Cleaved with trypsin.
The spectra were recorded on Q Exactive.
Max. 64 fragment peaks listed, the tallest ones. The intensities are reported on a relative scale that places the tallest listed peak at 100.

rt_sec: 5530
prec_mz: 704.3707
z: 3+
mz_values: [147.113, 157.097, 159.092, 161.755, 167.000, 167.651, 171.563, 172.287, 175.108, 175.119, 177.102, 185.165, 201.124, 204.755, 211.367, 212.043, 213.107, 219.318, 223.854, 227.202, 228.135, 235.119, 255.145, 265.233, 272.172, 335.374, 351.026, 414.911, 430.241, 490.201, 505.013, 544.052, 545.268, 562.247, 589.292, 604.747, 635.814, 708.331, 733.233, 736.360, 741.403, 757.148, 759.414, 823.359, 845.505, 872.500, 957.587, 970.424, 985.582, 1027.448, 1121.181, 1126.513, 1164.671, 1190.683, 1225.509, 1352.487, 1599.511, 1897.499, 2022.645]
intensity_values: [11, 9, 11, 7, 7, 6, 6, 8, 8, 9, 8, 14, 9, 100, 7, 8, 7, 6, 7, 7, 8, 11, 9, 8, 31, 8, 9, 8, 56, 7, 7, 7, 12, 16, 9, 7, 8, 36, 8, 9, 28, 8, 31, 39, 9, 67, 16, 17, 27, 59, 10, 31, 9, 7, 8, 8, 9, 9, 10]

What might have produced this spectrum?
RPFGISTLIVGFDYDGTPR [firm, 99%]

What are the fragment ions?
157.097 int. VG, 175.119 y1, 201.124 int. IS, 255.145 y2-NH3, 272.172 y2, 430.241 y4, 545.268 y5, 708.331 y6, 741.403 b7-H2O, 759.414 b7, 823.359 y7, 872.500 b8, 957.587 a9, 970.424 y8, 985.582 b9, 1027.448 y9, 1126.513 y10

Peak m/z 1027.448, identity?
The peak at m/z 1027.448 is the ion y9, which here means the last 9 residues (GFDYDGTPR), charge 1+.

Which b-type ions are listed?
b7, b8 and b9.

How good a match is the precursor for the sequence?
The theoretical value, m/z 704.3689, yields a relative error of +2.6 ppm.